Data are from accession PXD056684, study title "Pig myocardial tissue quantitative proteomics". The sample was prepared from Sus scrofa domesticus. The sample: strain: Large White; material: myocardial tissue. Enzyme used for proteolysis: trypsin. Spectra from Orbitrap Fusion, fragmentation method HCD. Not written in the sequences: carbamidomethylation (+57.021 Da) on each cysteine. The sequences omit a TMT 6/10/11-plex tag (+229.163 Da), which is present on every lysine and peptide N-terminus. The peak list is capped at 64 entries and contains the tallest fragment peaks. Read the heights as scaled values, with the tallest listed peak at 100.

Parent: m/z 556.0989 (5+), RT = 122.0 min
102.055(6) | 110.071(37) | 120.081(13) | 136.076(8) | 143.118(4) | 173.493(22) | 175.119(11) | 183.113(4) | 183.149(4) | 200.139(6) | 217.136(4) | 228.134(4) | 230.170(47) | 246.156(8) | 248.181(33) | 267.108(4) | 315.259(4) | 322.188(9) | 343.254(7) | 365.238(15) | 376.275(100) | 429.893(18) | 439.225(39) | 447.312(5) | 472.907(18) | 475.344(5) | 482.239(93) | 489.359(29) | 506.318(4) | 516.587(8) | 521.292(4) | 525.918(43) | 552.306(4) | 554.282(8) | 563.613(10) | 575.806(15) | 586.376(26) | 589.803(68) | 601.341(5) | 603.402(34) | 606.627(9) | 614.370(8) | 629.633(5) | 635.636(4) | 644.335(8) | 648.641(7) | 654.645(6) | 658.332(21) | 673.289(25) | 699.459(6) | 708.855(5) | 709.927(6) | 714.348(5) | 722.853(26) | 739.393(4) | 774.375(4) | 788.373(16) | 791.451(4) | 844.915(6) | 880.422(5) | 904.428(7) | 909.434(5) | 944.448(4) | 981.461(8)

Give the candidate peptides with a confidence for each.
TREGNDLYHEMIESGVINLK - secure

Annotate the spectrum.
- y1, 376.28
- b10³⁺, 482.24
- b8²⁺, 589.80
- cleaved tag, 230.17
- b11³⁺, 525.92
- b9³⁺, 439.23
- H immonium, 110.07
- y3, 603.40
- y2, 489.36
- y3-NH3, 586.38
- b10²⁺, 722.85
- b9²⁺, 658.33
- b11²⁺, 788.37
- b12³⁺, 563.61
- b13³⁺, 606.63
- Y immonium, 136.08
- b15²⁺, 981.46
- y4-NH3, 699.46
- E immonium, 102.06
- int. IN-CO, 200.14
- b15³⁺, 654.65
- b12²⁺, 844.92
- b13²⁺, 909.43
- int. IN, 228.13
- int. HE, 267.11
- b14³⁺, 635.64
- b14-NH3²⁺, 944.45